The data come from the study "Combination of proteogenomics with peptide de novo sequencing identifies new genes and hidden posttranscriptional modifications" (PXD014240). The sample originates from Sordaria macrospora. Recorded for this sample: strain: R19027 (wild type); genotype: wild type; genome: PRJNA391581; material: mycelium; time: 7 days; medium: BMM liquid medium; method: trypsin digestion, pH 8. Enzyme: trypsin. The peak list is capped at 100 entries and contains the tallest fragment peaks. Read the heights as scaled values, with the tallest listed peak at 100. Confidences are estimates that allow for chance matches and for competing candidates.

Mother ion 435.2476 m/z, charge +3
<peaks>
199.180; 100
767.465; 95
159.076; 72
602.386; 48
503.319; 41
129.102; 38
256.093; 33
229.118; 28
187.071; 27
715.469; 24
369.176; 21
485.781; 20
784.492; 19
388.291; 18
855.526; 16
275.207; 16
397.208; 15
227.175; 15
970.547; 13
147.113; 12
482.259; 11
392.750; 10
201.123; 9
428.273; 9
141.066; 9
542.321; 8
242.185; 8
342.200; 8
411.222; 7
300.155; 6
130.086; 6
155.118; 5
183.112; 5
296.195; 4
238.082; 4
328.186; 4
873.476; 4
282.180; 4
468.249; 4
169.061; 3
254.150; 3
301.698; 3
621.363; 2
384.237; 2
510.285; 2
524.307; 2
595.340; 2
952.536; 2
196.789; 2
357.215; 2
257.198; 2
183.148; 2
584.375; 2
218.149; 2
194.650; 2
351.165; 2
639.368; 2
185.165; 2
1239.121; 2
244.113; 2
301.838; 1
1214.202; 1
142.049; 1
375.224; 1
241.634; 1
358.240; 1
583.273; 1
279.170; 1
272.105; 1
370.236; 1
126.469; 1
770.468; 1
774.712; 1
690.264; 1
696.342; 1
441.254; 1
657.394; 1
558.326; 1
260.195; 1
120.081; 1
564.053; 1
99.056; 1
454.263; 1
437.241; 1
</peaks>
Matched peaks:
y1 +K 147.11
y2 +L 260.20
y5 +LQT 602.39
y5++ 301.70
y6 +L 715.47
y6++ 358.24
y1-H2O 129.10
y1-NH3 130.09
y2-H2O 242.19
y5-H2O 584.38
Candidates:
#1 MTENILLQTLK, 0.90
PTMs: none | Calculated mass: 1302.7217 Da | Error: -0.6 ppm | Bonds covered: 4 of 10 | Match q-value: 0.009 | Measured neutral mass: 1302.721 Da